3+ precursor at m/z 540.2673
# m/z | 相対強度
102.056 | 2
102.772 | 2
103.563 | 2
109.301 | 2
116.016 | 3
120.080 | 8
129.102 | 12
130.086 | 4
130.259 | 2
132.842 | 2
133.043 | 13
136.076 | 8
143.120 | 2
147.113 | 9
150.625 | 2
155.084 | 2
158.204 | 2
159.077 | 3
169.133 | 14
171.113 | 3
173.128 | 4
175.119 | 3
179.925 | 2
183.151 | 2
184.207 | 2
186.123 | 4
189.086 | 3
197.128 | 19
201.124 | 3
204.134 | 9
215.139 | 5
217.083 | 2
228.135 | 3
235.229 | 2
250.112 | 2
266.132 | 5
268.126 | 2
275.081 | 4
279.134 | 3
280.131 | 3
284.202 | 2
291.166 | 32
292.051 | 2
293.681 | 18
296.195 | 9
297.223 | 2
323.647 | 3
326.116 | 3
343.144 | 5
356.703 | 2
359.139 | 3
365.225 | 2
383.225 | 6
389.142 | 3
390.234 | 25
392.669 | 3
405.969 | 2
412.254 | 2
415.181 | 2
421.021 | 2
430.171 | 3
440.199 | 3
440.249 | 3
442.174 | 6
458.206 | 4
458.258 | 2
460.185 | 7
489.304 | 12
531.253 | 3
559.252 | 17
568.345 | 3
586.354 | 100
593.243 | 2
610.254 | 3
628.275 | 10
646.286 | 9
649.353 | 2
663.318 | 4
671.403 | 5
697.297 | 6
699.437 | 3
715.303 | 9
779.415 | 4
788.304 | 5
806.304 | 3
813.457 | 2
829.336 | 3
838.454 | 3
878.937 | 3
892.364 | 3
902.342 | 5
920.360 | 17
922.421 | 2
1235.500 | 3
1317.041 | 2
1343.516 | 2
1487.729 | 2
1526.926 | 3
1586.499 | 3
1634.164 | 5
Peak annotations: [(147.113, "y(1)"), (204.134, "y(2)"), (291.166, "y(3)"), (390.234, "y(4)"), (489.304, "y(5)"), (586.354, "y(6)"), (293.681, "y(6) 2+"), (699.437, "y(7)"), (359.139, "b(3)"), (460.185, "b(4)"), (559.252, "b(5)"), (646.286, "b(6)"), (920.360, "b(8)"), (129.102, "y(1)-H2O"), (130.086, "y(1)-NH3"), (186.123, "y(2)-H2O"), (568.345, "y(6)-H2O"), (442.174, "b(4)-H2O"), (628.275, "b(6)-H2O"), (788.304, "b(7)-H2O"), (902.342, "b(8)-H2O"), (171.113, "a(2)"), (892.364, "a(8)"), (169.133, "int(PV-CO)"), (173.128, "int(TV-CO)"), (197.128, "int(PV)"), (201.124, "int(TV)"), (228.135, "int(NI)"), (275.081, "int(C(cam)N)"), (296.195, "int(PVV)"), (383.225, "int(PVVS)"), (440.249, "int(PVVSG)"), (458.206, "int(PC(cam)TV)"), (133.043, "imm(C(cam))")]
Candidate peptides:
  TPC(cam)TVSC(cam)NIPVVSGK - almost certain
Modified residues: carbamidomethylation on C3 and carbamidomethylation on C7
Elemental formula: C67H115N19O23S2
Error: -3.3 ppm
Matched intensity: 67%
Cleavages seen: 11 of 14
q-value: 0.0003
Protein: Fibrinogen beta chain (FGB, P02675)
Precursor neutral mass: 1617.780 Da
Residues the ladder does not order: T1-C3, C7-N8

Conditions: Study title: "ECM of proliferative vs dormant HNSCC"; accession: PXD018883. The analysed material came from Homo sapiens. Xenograft tumors mechanically disrupted, decellularized by sequential compartmental extraction to enrich insoluble ECM; urea/DTT reduction, iodoacetamide alkylation, PNGaseF deglycosylation, Lys-C and trypsin digestion; desalted; label-free LC-MS/MS on LTQ Orbitrap Velos. Sample conditions: strain: HEp-3; material: xenograft tumor tissue; health: head and neck squamous cell carcinoma; extract: ECM-enriched insoluble fraction (decellularized). Enzyme used for proteolysis: trypsin. Recorded on LTQ Orbitrap Velos.